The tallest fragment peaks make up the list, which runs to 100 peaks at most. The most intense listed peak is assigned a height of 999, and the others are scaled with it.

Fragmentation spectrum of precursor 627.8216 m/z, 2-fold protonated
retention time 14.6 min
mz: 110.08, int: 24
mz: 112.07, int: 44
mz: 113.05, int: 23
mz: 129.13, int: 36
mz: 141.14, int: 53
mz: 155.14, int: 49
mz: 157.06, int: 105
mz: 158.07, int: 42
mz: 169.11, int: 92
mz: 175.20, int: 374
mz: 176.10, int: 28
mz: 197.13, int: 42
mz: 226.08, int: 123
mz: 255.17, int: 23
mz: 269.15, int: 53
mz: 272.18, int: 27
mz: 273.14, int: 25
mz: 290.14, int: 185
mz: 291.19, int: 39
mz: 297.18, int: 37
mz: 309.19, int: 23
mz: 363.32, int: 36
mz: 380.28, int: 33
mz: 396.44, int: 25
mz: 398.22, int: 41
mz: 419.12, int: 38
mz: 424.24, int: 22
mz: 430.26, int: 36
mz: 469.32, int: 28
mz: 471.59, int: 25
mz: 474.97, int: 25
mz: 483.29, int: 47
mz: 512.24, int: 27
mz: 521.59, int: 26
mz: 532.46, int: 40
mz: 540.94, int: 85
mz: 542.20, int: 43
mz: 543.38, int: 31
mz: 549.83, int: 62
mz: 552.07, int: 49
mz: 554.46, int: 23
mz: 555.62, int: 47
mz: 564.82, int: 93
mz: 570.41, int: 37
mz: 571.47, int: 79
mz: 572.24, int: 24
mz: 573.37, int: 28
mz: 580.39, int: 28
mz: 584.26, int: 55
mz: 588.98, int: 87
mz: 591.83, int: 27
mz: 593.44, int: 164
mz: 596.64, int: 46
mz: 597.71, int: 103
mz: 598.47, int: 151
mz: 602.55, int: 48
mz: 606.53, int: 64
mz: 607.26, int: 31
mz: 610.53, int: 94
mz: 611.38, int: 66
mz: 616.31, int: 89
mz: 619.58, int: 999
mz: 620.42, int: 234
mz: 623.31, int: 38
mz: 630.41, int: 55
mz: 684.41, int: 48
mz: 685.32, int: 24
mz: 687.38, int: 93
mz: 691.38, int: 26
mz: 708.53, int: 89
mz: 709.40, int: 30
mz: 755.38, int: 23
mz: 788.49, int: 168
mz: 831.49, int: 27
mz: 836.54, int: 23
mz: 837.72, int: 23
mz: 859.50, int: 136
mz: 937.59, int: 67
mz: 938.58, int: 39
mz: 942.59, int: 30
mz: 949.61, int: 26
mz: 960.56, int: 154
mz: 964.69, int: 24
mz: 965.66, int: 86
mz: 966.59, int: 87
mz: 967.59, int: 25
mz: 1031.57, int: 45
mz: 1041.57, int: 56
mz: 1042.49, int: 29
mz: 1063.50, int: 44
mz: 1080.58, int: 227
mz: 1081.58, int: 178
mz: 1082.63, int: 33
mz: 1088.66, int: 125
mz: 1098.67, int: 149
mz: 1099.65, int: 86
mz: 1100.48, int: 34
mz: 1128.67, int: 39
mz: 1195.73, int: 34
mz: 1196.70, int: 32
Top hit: RGPLFHQEDR [99%]
Modifications: none
Chemical formula: C54H83N19O16
Monoisotopic mass: 1253.6265 Da
Mass error: +1.7 ppm
Intensity explained: 26%
Cleavages seen: 8 of 9
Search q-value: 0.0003
Residues whose order the peaks leave open: P3-L4
Marked peaks:
Imm-H: 110.08
a1: 129.13
y1: 175.20
b2-NH3: 197.13
y2-H2O: 272.18
y2: 290.14
a4: 396.44
b9++ or y9-H2O++: 540.94
b5-NH3: 554.46
b5: 571.47
y5: 684.41
y5 13C: 685.32
b6-NH3: 691.38
b6: 708.53
b6 13C: 709.40
y6: 831.49
b7: 836.54
a8: 937.59
b8: 965.66
y8: 1041.57
y8 13C: 1042.49
b9-NH3: 1063.50
b9: 1080.58
y9: 1098.67
y9 13C: 1099.65

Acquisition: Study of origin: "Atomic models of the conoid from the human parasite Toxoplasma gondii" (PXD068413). The sample originates from Toxoplasma gondii. The proteins were cleaved with trypsin. Instrument for these spectra: Orbitrap Eclipse. The fragment scans are low resolution (about ±0.5 m/z).